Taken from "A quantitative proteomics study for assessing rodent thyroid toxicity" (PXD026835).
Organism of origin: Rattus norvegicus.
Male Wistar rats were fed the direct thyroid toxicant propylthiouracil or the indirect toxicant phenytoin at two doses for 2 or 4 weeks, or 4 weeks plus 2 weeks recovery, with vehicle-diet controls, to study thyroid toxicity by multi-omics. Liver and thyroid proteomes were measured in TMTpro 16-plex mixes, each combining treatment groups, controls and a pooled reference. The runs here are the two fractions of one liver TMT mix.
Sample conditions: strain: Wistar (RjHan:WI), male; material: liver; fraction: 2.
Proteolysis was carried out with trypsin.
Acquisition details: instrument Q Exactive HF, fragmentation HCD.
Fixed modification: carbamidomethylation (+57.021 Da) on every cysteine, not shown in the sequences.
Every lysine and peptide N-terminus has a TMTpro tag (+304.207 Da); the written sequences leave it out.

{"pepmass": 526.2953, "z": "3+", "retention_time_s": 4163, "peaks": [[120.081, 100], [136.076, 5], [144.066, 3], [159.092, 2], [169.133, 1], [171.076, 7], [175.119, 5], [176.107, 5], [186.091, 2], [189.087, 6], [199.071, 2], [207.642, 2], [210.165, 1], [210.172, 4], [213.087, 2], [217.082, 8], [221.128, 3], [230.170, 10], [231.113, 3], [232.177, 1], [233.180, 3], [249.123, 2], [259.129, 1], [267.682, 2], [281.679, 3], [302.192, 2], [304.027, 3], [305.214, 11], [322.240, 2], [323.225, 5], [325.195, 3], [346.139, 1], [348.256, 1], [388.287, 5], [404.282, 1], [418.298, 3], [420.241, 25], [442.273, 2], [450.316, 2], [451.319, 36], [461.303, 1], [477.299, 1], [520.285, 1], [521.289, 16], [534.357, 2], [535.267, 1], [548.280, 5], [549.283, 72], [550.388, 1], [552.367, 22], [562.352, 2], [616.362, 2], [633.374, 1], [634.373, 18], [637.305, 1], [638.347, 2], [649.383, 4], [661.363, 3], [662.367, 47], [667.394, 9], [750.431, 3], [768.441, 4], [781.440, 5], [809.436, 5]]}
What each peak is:
120.081 F immonium
189.087 int TD-CO
199.071 int TD-H2O
217.082 int TD
221.128 int FT-CO
231.113 int FT-H2O
249.123 int FT
267.682 y2-H2O^2
305.214 cleaved tag
325.195 y3-H2O^2
420.241 b1
451.319 y1
521.289 a2
534.357 y2-H2O
549.283 b2
552.367 y2
634.373 a3
649.383 y3-H2O
662.367 b3
667.394 y3
750.431 y4-H2O
768.441 y4
781.440 a4
809.436 b4
Matches:
- DELFTDTK	99%
Mods: only the fixed ones | Precursor mass error: -0.0 ppm | Backbone bonds with an ion: 7 of 7 | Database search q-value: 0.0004 | Protein match: Carnitine O-palmitoyltransferase 2, mitochondrial (Cpt2, P18886) | Protein positions: 232-239 | Taxon: Rattus norvegicus | Precursor neutral mass: 1575.864 Da | Order taken from the database: none